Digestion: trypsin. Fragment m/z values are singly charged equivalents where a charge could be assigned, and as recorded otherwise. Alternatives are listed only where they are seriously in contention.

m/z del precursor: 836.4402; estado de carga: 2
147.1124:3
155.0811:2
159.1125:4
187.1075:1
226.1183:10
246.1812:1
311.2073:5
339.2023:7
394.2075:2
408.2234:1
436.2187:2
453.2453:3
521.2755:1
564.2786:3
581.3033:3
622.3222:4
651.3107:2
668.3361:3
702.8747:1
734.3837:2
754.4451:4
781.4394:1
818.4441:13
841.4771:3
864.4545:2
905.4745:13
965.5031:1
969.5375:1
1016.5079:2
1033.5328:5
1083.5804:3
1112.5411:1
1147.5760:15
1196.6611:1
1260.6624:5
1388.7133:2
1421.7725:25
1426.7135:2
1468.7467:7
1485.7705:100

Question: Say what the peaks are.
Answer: y1 +K = 147.1124; y2 +V = 246.1812; y4 +M(+15.99)Q = 521.2755; y5 +T = 622.3222; y7 +PV = 818.4441; y8 +S = 905.4745; y8^2+ = 453.2453; y9 +Q = 1033.5328; y10 +N = 1147.5760; y11 +I = 1260.6624; y13 +GA = 1388.7133; y14 +P = 1485.7705; b2 +SV = 187.1075; y7-CH4SO = 754.4451; y8-CH4SO = 841.4771; y9-CH4SO = 969.5375; y9-NH3 = 1016.5079; y10-CH4SO = 1083.5804; y11-CH4SO = 1196.6611; y14-CH4SO = 1421.7725; y14-NH3 = 1468.7467; y14-H2O^2+ = 734.3837; b5-H2O = 394.2075; a2 = 159.1125; internal PG = 155.0811; internal PGA = 226.1183; internal PGAI = 339.2023; internal PGAINQ = 581.3033

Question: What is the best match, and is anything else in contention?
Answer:
1. SVPGAINQSPVTM(+15.99)QVK [0.99]

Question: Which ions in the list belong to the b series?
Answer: b2.

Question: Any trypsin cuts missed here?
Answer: No.